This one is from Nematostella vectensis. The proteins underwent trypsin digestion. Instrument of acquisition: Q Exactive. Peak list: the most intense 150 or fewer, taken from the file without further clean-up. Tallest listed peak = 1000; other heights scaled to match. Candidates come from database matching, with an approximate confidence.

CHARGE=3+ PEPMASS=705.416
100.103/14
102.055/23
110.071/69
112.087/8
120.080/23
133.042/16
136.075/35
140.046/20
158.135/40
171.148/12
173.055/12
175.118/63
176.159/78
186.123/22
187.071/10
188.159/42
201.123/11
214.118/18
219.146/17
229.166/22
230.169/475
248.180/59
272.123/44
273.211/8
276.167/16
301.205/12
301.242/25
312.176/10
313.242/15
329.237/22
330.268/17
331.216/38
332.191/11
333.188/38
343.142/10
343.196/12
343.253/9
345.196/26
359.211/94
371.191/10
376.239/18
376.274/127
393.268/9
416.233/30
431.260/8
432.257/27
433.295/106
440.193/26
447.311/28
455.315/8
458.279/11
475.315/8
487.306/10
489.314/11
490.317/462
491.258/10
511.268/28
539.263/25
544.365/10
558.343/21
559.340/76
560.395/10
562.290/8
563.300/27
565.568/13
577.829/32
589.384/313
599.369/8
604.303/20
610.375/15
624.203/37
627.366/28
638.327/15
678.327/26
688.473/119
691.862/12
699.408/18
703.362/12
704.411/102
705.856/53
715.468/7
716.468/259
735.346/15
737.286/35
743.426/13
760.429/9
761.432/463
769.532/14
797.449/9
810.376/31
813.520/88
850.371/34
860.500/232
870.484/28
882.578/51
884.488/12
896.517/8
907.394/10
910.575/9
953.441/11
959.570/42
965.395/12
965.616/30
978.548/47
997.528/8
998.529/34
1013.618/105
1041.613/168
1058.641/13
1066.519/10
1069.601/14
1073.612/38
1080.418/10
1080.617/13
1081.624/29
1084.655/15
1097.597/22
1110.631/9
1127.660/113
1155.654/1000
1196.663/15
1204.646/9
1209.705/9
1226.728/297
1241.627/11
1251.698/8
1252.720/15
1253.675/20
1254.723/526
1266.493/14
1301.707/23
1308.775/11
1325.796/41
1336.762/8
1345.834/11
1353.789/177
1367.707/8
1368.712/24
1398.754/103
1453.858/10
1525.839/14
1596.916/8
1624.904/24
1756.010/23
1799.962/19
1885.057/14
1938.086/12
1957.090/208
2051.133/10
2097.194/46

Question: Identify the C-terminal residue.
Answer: K, lysine.

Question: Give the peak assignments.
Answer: y1 +K(tmt) = 376.274, y2 +G = 433.295, y3 +G = 490.317, y4 +V = 589.384, y6 +GD = 761.432, y7 +V = 860.500, y8 +V = 959.570, y9 +N = 1073.612, y10 +M = 1204.646, y11 +P = 1301.707, y12 +P = 1398.754, y13 +K(tmt) = 1756.010, b1 +(tmt)-E = 359.211, b2 +K(tmt) = 716.468, b3 +P = 813.520, b4 +P = 910.575, b5 +M = 1041.613, b6 +N = 1155.654, b7 +V = 1254.723, b8 +V = 1353.789, b10 +GD = 1525.839, b11 +V = 1624.904, y6-H2O = 743.426, b8-NH3 = 1336.762, a1 = 331.216, a2 = 688.473, a4 = 882.578, a5 = 1013.618, a6 = 1127.660, a7 = 1226.728, a8 = 1325.796, a11 = 1596.916, parent-H2O^3 = 699.408, int GD = 173.055, int NV-CO = 186.123, int NV = 214.118, int VGD = 272.123, int PMN = 343.142, int VVGD = 371.191, int PPMN = 440.193, int K(tmt)P = 455.315, int PPMNV = 539.263, int PPMNVV = 638.327, imm(E) = 102.055, intact tag = 230.169

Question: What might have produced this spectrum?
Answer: (tmt)-EK(tmt)PPMNVVGDVGGK(tmt)
Conf.: firm
Other possibilities: none

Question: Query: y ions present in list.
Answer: y1, y2, y3, y4, y6, y7, y8, y9, y10, y11, y12 and y13.

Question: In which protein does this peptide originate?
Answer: ribose-phosphate diphosphokinase (NEMVEDRAFT_v1g238966, A7RKP7), residues 246 to 259 (shared; other genes: 1).

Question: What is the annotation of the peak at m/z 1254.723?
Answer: mz=1254.723; ion=b7; description=the first 7 residues (EKPPMNV), charge 1+